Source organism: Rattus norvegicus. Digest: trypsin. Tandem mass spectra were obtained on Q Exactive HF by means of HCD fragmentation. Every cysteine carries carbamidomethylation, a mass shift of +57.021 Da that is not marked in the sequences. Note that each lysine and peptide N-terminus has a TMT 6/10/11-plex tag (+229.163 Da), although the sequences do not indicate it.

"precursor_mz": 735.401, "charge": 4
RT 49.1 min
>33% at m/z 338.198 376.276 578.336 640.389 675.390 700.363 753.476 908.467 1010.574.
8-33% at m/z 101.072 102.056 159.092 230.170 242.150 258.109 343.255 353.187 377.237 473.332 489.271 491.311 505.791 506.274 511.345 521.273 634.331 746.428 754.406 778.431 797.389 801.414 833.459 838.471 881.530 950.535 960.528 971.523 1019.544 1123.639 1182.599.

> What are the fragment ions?
y1 +K	376.28
y3 +SD	578.34
y4 +P	675.39
y4 2+	338.20
y5 +A	746.43
y6 +S	833.46
y7 +W	1019.54
y8 +Y	1182.60
y14 2+	908.47
b1 +L	343.26
b3 +PA	511.35
b4 +E	640.39
b5 +L	753.48
b6 +Q	881.53
b7 +E	1010.57
b15 2+	960.53
internal-LQ	242.15
internal-QE	258.11
internal-PGLTH	506.27
internal-PGLTHQ	634.33
imm. Q	101.07
imm. E	102.06
imm. W	159.09
intact tag	230.17

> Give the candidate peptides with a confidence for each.
LPAELQELPGLTHQYWSAPSDK
ID confidence: confident
Not ruled out: none found

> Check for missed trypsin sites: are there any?
No.

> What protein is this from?
DNA repair nuclease/redox regulator APEX1 (Apex1, P43138), residues 103 to 124.

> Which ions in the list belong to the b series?
b1, b3, b4, b5, b6, b7 and b15.

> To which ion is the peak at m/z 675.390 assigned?
The peak at m/z 675.390 is assigned to y4, which represents the last 4 residues (PSDK), charge 1+.